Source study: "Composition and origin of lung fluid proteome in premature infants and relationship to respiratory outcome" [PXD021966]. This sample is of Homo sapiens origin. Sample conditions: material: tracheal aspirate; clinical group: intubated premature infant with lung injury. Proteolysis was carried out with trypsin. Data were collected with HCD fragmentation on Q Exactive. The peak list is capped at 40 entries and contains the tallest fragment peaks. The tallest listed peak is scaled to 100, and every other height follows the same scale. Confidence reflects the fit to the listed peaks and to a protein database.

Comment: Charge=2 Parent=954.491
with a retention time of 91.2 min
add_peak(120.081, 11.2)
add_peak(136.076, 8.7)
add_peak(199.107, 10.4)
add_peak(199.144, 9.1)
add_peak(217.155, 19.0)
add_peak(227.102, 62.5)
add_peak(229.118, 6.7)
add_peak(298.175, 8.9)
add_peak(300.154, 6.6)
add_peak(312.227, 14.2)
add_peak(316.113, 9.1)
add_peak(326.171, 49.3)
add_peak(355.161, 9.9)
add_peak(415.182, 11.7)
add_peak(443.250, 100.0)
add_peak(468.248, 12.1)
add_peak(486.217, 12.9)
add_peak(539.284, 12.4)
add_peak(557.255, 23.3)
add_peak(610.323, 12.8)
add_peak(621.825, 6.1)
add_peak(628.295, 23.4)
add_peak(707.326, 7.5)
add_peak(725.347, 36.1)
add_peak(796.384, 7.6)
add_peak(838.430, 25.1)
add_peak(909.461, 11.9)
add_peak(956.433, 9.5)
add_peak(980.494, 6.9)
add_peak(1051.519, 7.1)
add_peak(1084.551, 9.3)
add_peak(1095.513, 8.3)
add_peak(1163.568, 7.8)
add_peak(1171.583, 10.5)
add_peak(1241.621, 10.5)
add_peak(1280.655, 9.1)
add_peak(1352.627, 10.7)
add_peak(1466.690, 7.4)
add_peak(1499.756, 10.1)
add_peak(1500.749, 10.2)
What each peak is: 443.250 -> y4, 227.102 -> PE internal, 326.171 -> DIP internal, 725.347 -> b8, 628.295 -> b7, 557.255 -> b6, 217.155 -> y2, 486.217 -> b5, 610.323 -> PEQIAA internal, 539.284 -> PEQIA internal, 468.248 -> PEQI internal, 415.182 -> b4, 1352.627 -> b14, 199.107 -> PE-CO internal, 355.161 -> PEQ internal, 1280.655 -> y12, 199.144 -> y2-H2O, 316.113 -> b3, 1095.513 -> b11, 707.326 -> b8-H2O, 229.118 -> EV internal, 300.154 -> EVA internal
Best match: ADEVAAAPEQIAADIPEVV, probability 0.99
Elemental formula: C83H134N20O31
Intensity explained: 72%
Bond coverage: 10 of 18
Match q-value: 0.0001
Order taken from the database: A1-E3, E9-I11, A12-D14, P16-E17